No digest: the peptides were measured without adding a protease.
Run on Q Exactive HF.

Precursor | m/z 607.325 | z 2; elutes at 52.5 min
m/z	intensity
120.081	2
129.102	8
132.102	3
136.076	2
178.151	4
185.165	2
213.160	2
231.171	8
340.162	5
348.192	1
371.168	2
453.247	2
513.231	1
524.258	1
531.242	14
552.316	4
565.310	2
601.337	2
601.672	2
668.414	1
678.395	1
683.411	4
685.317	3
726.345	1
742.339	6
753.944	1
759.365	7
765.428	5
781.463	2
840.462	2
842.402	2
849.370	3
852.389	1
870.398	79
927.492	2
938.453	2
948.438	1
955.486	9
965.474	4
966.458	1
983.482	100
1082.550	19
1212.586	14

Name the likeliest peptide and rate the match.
{"KETGDPGGQLVL": "99%"}

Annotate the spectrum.
y1 = 132.102 | y2-H2O = 213.160 | y2 = 231.171 | internal PGGQ = 340.162 | internal PGGQL = 453.247 | b5-H2O = 513.231 | b5 = 531.242 | internal PGGQLV = 552.316 | y7 = 683.411 | b7 = 685.317 | b8 = 742.339 | a9 = 842.402 | b9-H2O = 852.389 | b9 = 870.398 | a10 = 955.486 | b10-H2O = 965.474 | b10-NH3 = 966.458 | b10 = 983.482 | b11 = 1082.550

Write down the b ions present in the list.
b5, b7, b8, b9, b10 and b11.

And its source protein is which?
Helicase MOV-10 (MOV10, Q9HCE1), residues 666 to 677.